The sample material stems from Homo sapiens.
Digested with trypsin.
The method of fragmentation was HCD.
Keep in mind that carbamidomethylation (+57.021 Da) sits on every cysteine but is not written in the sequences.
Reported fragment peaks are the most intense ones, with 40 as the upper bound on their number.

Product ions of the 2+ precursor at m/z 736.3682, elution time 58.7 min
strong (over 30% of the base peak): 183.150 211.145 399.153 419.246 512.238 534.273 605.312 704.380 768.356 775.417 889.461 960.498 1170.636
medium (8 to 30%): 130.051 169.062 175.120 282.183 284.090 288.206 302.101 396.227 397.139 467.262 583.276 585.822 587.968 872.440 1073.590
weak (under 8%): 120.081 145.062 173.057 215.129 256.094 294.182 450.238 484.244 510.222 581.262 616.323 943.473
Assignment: [Acetyl]-SGDPIANAVADMLR (almost certain)
Modifications: acetylation on the N-terminus
Calculated monoisotopic mass: 1470.7137 Da
Precursor error: +5.5 ppm
Bonds covered: 12 of 13
Precursor neutral mass: 1470.722 Da
Order not fixed by the main ion series: G2-D3
Labelled peaks:
- 960.498: y9
- 889.461: y8
- 605.312: y5
- 704.380: y6
- 183.150: internal PI-28
- 399.153: b4
- 419.246: y3
- 775.417: y7
- 768.356: b8
- 512.238: b5
- 534.273: y4
- 1170.636: y11
- 211.145: internal PI
- 175.120: y1
- 282.183: internal PIA
- 583.276: b6
- 130.051: b1
- 302.101: b3
- 585.822: y11(2+)
- 467.262: internal PIANA
- 288.206: y2
- 1073.590: y10
- 396.227: internal PIAN
- 169.062: b2-18
- 284.090: b3-18
- 872.440: y8-17
- 145.062: internal GD-28
- 484.244: a5
- 173.057: internal GD
- 943.473: y9-17